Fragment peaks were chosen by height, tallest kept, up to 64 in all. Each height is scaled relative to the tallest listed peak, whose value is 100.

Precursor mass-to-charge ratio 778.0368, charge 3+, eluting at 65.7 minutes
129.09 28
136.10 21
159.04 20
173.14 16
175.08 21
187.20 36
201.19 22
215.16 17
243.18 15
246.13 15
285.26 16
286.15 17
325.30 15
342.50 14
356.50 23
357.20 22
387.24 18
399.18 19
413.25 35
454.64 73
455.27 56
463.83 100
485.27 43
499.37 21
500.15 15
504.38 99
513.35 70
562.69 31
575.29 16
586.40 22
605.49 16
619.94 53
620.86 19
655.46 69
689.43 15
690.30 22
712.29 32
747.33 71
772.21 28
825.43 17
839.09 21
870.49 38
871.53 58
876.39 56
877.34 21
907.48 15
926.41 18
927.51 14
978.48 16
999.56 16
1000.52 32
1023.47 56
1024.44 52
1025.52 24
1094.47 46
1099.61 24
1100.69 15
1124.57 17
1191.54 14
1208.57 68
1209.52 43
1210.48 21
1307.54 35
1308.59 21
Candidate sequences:
  DTRSDHLTVVNAFEGWEEAR | firm, 99%
Elemental formula: C100H150N30O35; Calculated monoisotopic mass: 2331.0880 Da; Explained intensity: 57%; Cleavages seen: 15 of 19; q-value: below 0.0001; Protein match: ATP-dependent DNA/RNA helicase DHX36 (DHX36, Q9H2U1); Location: 751-770; Taxon: Homo sapiens; Observed mass: 2331.089 Da; Order not shown by the fragments: D1-R3, S4-D5
Ion assignments: [(159.04, "imm. W"), (175.08, "y1"), (187.20, "b3++"), (246.13, "y2"), (357.20, "y3-H2O"), (413.25, "b7++"), (463.83, "b8++"), (504.38, "y4"), (513.35, "b9++"), (562.69, "b10++"), (575.29, "b5"), (619.94, "b11++"), (655.46, "b12++"), (690.30, "y5"), (712.29, "b6"), (747.33, "y6"), (772.21, "parent-H2O+++"), (825.43, "b7"), (876.39, "y7"), (877.34, "y7 isotope"), (926.41, "b8"), (1023.47, "y8"), (1094.47, "y9"), (1124.57, "b10"), (1191.54, "y10-NH3"), (1208.57, "y10"), (1209.52, "y10 isotope"), (1307.54, "y11"), (1308.59, "y11 isotope")]

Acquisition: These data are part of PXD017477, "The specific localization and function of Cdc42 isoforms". Derived from Homo sapiens. Sample details: strain: HEK; material: cell lysate; extract: GFP-Trap immunoprecipitation, on-bead trypsin/LysC digest; time: 2 days after transfection. Protease for the digest: trypsin. The instrument was Orbitrap Fusion, and the fragmentation method was HCD. Fragment tolerance: 0.5 m/z.